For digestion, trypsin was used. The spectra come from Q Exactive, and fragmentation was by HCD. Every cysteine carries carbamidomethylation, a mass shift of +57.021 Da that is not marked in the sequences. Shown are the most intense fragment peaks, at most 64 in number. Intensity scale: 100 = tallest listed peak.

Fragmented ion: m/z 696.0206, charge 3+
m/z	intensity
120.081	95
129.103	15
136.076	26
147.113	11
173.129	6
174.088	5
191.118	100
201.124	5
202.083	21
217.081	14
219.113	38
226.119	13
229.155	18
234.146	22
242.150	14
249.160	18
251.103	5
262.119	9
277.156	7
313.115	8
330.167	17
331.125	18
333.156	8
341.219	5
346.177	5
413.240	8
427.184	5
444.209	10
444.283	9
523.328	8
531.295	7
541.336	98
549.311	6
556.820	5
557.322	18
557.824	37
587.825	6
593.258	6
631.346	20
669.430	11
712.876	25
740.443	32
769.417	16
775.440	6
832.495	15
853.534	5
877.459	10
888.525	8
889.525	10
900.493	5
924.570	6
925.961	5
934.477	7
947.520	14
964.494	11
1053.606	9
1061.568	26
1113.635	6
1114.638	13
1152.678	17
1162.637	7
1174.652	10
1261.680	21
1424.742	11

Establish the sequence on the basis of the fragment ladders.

The 3+ precursor ion, m/z 696.0206, has neutral mass 2085.040 Da.

The y ions, taken from the C-terminus, build up from water plus a proton (19.018):
y1 147.113: +128.095 = K
y2 234.146: +87.033 = S
y4 444.283: +210.137 = a gap (could be L/I + P, in either order)
y5 541.336: +97.053 = P
y6 669.430: +128.094 = K
y7 832.495: +163.065 = Y
y8 947.520: +115.025 = D
y9 1061.568: +114.048 = N
y10 1174.652: +113.084 = L/I
y11 1261.680: +87.028 = S
y12 1424.742: +163.062 = Y
Delta mass, final y ion to intact peptide (MH+): 661.31 = unidentified residues

b series read N-terminus first; origin at a proton (1.007):
b2 219.113: +218.106 = a gap (could be A + F, in either order)
b3 333.156: +114.043 = N

The complement of y 1424.742 lies 329.16 from b 333.156: unidentified residues

Partial sequence: [218.106 Da]N[329.16 Da]YSLNDYKP[210.137 Da]SK. L stands for leucine or isoleucine, which have the same mass.

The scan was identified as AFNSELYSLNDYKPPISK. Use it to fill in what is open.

218.106: AF, 218.106 by calculation
329.16: SEL, 329.159 by calculation
210.137: PI, 210.137 by calculation
Whole peptide: calculated 2085.042 Da, measured 2085.040.

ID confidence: 99%
What each peak is: 191.118 a2, 541.336 y5, 120.081 F immonium, 219.113 b2, 136.076 Y immonium, 1061.568 y9, 712.876 y12^2, 234.146 y2, 202.083 int(NS), 1261.680 y11, 631.346 y11^2, 331.125 int(NSE), 249.160 int(LY-CO), 330.167 int(SEL), 769.417 y13^2, 832.495 y7, 129.103 y1-H2O, 947.520 y8, 217.081 int(SE), 669.430 y6, 1424.742 y12, 147.113 y1, 444.209 int(NSEL), 1174.652 y10, 877.459 y15^2, 262.119 int(FN), 444.283 y4, 313.115 int(NSE-H2O), 333.156 b3, 523.328 y5-H2O, 934.477 y16^2, 277.156 int(LY), 587.825 y10^2, 173.129 int(SL-CO), 174.088 int(NS-CO), 201.124 int(SL), 925.961 y16-NH3^2, 251.103 int(YS)